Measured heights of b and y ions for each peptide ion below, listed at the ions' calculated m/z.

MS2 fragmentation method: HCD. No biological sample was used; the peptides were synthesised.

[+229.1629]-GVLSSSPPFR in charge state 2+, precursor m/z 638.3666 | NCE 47
175.119 946 y1+
287.192 831 b1+
322.187 53 y2+
386.260 999 b2+
419.240 137 y3+
499.344 641 b3+
516.293 599 y4+
586.376 452 b4+
603.325 105 y5+
673.408 400 b5+
690.357 63 y6+
760.440 284 b6+
777.389 105 y7+
890.473 84 y8+
989.541 21 y9+

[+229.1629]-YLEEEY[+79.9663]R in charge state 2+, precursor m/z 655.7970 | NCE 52
175.119 919 y1+
393.234 999 b1+
418.149 529 y2+
506.318 390 b2+
547.191 80 y3+
635.360 330 b3+
676.234 20 y4+
764.403 90 b4+
805.276 10 y5+
918.360 20 y6+

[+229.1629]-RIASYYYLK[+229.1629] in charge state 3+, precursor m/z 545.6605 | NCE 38
193.639 80 b1++
245.184 20 y2++
285.700 40 b3++
326.715 20 y3++
329.216 190 b4++
376.276 999 y1+
386.271 50 b1+
410.748 320 b5++
489.360 949 y2+
492.279 460 b6++
499.355 10 b2+
570.393 20 b3+
573.811 240 b7++
630.353 60 b8++
652.423 470 y3+
657.424 60 b4+
815.486 120 y4+
820.488 140 b5+
978.550 20 y5+
983.551 120 b6+
1146.615 50 b7+
1259.699 10 b8+

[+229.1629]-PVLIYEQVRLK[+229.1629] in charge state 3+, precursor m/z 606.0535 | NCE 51
327.223 50 b1+
376.276 609 y1+
426.291 899 b2+
436.798 20 y5++
489.360 360 y2+
501.319 20 y6++
539.375 999 b3+
645.461 20 y3+
652.460 430 b4+
695.935 10 y9++
744.529 20 y4+
815.523 110 b5+
872.588 60 y5+
944.565 70 b6+
1001.630 60 y6+
1072.624 20 b7+
1164.694 130 y7+
1277.778 70 y8+
1390.862 40 y9+
1489.930 30 y10+

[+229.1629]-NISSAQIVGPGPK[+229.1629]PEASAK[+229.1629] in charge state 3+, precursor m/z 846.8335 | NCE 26
344.213 110 b1+
376.276 260 y1+
447.313 50 y2+
457.297 150 b2+
544.329 70 b3+
605.382 130 y4+
631.361 50 b4+
643.398 280 y8++
702.398 100 b5+
720.435 629 y10++
748.945 999 y11++
798.480 380 y12++
830.457 310 b6+
831.477 500 y6+
854.512 799 b13++
855.022 310 y13++
919.051 100 y14++
943.541 290 b7+
954.570 100 y15++
967.559 180 b15++
998.086 150 y16++
1003.078 80 b16++
1041.602 420 y17++
1042.609 390 b8+
1046.594 50 b17++
1082.112 50 b18++
1098.144 130 y18++
1099.631 250 b9+
1253.705 60 b11+
1496.884 90 y11+

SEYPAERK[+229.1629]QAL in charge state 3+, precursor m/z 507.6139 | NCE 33
217.082 200 b2+
380.145 20 b3+
422.782 20 y5++
487.303 10 y6++
522.822 80 y7++
571.348 999 y8++
652.880 559 y9++
717.401 20 y10++

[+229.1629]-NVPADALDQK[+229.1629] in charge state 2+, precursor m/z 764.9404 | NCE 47
344.213 999 b1+
376.276 90 y1+
443.282 160 b2+
504.334 130 y2+
619.361 30 y3+
726.398 50 b5+
732.445 10 y4+
797.435 10 b6+
803.482 20 y5+

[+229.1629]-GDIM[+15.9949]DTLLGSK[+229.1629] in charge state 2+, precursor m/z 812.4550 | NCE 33
287.192 130 b1+
376.276 350 y1+
402.219 999 b2+
463.308 240 y2+
515.303 310 b3+
520.329 809 y3+
633.413 430 y4+
662.338 80 b4+
746.497 240 y5+
777.365 350 b5+
847.545 679 y6+
878.413 70 b6+
962.572 150 y7+
991.497 110 b7+
1104.581 100 b8+
1109.607 50 y8+
1161.602 20 b9+
1222.691 70 y9+
1248.634 30 b10+

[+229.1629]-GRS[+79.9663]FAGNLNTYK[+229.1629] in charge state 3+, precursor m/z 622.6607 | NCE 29
222.150 110 b2++
270.173 50 y2++
305.649 519 b3++
320.697 50 y3++
376.276 909 y1+
379.183 70 b4++
414.702 490 b5++
443.213 360 b6++
443.293 290 b2+
500.234 999 b7++
539.339 859 y2+
556.776 559 b8++
613.798 959 b9++
640.387 849 y3+
664.322 120 b10++
754.430 789 y4+
867.514 210 y5+
981.557 100 y6+
1038.578 290 y7+
1109.615 80 y8+
1256.684 100 y9+

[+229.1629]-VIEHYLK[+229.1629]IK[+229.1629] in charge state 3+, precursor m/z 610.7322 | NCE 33
329.239 759 b1+
354.716 260 b4++
376.276 839 y1+
423.812 300 y3++
436.247 180 b5++
442.323 290 b2+
480.355 410 y4++
489.360 430 y2+
492.789 60 b6++
561.886 739 y5++
571.365 649 b3+
630.416 999 y6++
671.418 559 b7++
694.937 490 y7++
708.424 360 b4+
727.960 430 b8++
751.479 959 y8++
846.618 160 y3+
871.488 170 b5+
959.702 150 y4+
1122.765 70 y5+

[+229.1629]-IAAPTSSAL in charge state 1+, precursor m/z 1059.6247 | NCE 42
132.102 10 y1+
203.139 30 y2+
343.254 899 b1+
414.291 999 b2+
485.328 260 b3+
582.381 10 b4+
683.429 20 b5+
770.461 10 b6+

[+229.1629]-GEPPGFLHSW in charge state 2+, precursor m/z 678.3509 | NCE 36
205.097 40 y1+
287.192 40 b1+
292.129 60 y2+
416.234 460 b2+
429.188 140 y3+
513.287 160 b3+
532.790 80 b8++
542.272 10 y4+
576.306 80 b9++
667.361 460 b5+
814.430 999 b6+
843.415 10 y7+
927.514 829 b7+
940.468 70 y8+
1064.573 20 b8+

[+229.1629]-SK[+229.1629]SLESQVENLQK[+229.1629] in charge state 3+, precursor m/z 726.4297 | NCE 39
317.202 40 b1+
337.734 50 b2++
376.276 529 y1+
381.250 110 b3++
437.792 160 b4++
502.313 519 b5++
504.334 500 y2+
545.829 370 b6++
609.858 999 b7++
617.418 230 y3+
659.393 270 b8++
674.460 30 b2+
723.914 300 b9++
731.461 240 y4+
761.492 40 b3+
780.935 190 b10++
837.477 40 b11++
860.504 230 y5+
874.576 40 b4+
901.507 20 b12++
959.572 80 y6+
1003.619 100 b5+
1087.631 10 y7+
1090.651 50 b6+
1174.663 30 y8+
1218.709 60 b7+
1317.778 10 b8+